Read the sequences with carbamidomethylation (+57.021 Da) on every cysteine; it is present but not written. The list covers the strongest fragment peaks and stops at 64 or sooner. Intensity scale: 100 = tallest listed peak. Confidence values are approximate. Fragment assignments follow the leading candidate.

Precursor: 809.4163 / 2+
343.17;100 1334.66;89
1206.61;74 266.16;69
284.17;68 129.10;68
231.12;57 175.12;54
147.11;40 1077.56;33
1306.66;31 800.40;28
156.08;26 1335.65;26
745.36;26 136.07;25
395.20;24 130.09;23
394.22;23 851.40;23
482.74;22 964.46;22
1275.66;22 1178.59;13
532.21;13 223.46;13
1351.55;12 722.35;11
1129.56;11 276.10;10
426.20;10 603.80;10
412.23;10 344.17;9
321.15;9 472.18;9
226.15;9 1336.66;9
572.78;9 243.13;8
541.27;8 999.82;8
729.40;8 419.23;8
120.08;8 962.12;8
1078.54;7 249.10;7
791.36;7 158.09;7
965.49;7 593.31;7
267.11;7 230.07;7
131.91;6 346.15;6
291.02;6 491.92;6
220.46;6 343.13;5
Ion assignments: 147.11 [y1 +K] | 284.17 [y2 +H] | 412.23 [y3 +Q] | 541.27 [y4 +E] | 1275.66 [y10] | 343.17 [b3 +RAD] | 593.31 [b5 +HL] | 722.35 [b6 +E] | 851.40 [b7 +E] | 426.20 [b7++] | 964.46 [b8 +L] | 482.74 [b8++] | 1077.56 [b9 +L] | 1206.61 [b10 +E] | 603.80 [b10++] | 1334.66 [b11 +Q] | 129.10 [y1-H2O] | 130.09 [y1-NH3] | 266.16 [y2-H2O] | 394.22 [y3-H2O] | 395.20 [y3-NH3] | 1306.66 [a11] | 800.40 [precursor-H2O++] | 243.13 [LE internal]
Proposed sequence: RADHLEELLEQHK
Confidence in the match: high
Formula: C69H112N22O23
Precursor error: -5.6 ppm
Share of listed intensity explained: 64%
Bond coverage: 9 of 12
Source protein: Centrosomal protein of 131 kDa (Cep131, Q62036)
Protein positions: 1041-1053
Taxon: Mus musculus
Observed mass: 1616.818 Da

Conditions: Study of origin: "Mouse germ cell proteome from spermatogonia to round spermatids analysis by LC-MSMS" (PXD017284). Biological source: Mus musculus. Experimental condition: material: male germ cells; fraction: fraction 1. The protease here was trypsin. Spectra were acquired by HCD fragmentation; the instrument was Q Exactive HF.